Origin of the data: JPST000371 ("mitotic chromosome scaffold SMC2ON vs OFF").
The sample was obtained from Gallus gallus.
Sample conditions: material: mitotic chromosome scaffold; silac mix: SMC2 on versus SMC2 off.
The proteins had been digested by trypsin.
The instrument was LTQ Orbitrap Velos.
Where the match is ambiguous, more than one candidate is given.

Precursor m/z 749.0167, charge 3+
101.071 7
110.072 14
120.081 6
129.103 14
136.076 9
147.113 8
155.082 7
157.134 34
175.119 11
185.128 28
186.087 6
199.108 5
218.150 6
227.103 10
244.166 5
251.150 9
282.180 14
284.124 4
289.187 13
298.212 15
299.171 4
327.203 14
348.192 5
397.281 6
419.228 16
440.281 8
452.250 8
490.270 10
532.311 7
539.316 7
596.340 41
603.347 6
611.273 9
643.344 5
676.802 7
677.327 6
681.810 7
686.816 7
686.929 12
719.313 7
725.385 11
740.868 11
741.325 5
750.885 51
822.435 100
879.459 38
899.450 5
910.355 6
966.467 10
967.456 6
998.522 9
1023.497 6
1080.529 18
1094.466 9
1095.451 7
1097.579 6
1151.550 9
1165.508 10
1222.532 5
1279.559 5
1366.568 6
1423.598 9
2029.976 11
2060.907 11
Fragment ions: y2+ +PR(+10) 282.180; y5+ +GSL 539.316; y6+ +G 596.340; y7+ +E 725.385; y8+ +P 822.435; y9+ +G 879.459; y11+ +GS 1023.497; y12+ +G 1080.529; y13+ +A 1151.550; b2+ +AI 185.128; b6+ 611.273; b10+ 1094.466; b11+ +A 1165.508; b12+ +G 1222.532; b13+ +G 1279.559; b14+ +S 1366.568; b15+ +G 1423.598; b22+ 2060.907; a2+ 157.134; int(GP) 155.082; int(AGG) 186.087; int(PE-CO) 199.108; int(PE) 227.103; int(GPE) 284.124; imm Q 101.071; imm H 110.072
What it could be:
  AIDSSHPEEQAGGSGPEGGSLPR(+10) (99%)
Mods: a heavy SILAC label on R23
Molecular formula: C85[13C]6H143N25[15N]4O37
Error: +0.0 ppm
Intensity explained: 54%
From protein: Myb/SANT-like DNA-binding domain-containing protein (LOC426355, R4GFG9)
Protein's organism: Gallus gallus
Residues the ladder does not order: A1-I2, D3-H6, P7-Q10, G19-L21